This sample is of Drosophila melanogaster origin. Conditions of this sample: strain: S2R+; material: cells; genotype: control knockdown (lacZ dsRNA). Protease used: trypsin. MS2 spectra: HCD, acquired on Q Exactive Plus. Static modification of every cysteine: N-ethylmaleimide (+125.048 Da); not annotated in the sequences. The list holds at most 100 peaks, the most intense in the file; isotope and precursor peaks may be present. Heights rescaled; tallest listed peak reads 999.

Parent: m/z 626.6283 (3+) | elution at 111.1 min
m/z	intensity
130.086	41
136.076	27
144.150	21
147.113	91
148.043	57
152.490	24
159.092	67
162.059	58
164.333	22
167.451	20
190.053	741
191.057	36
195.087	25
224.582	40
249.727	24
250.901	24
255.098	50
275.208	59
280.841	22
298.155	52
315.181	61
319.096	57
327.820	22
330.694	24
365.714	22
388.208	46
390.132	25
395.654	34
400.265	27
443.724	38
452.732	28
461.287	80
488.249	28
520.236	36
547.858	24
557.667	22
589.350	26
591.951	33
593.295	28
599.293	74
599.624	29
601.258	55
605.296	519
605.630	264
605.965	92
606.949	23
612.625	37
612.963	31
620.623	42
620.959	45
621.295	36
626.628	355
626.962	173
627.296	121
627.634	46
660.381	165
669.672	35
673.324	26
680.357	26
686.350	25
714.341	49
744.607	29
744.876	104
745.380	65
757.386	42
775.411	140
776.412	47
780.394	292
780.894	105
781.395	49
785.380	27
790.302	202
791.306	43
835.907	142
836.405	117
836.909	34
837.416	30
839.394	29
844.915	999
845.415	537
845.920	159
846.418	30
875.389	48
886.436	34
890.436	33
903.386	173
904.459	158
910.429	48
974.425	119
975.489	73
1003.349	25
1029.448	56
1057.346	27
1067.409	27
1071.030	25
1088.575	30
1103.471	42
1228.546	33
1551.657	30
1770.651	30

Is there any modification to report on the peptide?
Yes. The peptide carries the following: acetylation on the N-terminus and oxidation on M1.

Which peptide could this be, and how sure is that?
(ac)-M(ox)EAERDLAEDAQWKK 99%

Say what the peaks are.
844.915 y14++; 190.053 b1; 845.415 y14++ M+1; 605.296 parent-CH4SO+++; 626.628 parent+++; 780.394 y13++; 605.630 parent-CH4SO+++ M+1; 790.302 b6; 626.962 parent+++ M+1; 903.386 b7; 660.381 y5; 845.920 y14++ M+2; 904.459 y7; 835.907 y14-H2O++; 775.411 y6; 627.296 parent+++ M+2; 974.425 b8; 836.405 y14-H2O++ M+1; 780.894 y13++ M+1; 744.876 y12++; 605.965 parent-CH4SO+++ M+2; 147.113 y1; 461.287 y3; 975.489 y8; 159.092 imm. W; 745.380 y12++ M+1; 315.181 int(WK); 275.208 y2; 162.059 a1; 319.096 b2; 255.098 b2-CH4SO; 781.395 y13++ M+2; 875.389 a7; 910.429 b8-CH4SO; 776.412 y6 M+1; 627.634 parent+++ M+3; 388.208 y6++; 620.959 parent-H2O+++ M+1; 791.306 b6 M+1; 620.623 parent-H2O+++; 1103.471 b9; 130.086 y1-NH3; 443.724 y7-H2O++; 191.057 b1 M+1; 621.295 parent-H2O+++ M+2; 836.909 y14-H2O++ M+2; 395.654 b6++; 886.436 y7-H2O; 837.416 y14-H2O++ M+3; 846.418 y14++ M+3; 1088.575 y9; 839.394 b7-CH4SO; 452.732 y7++; 488.249 y8++; 593.295 y10-H2O++; 589.350 y4; 680.357 y11++; 390.132 b3; 330.694 y5++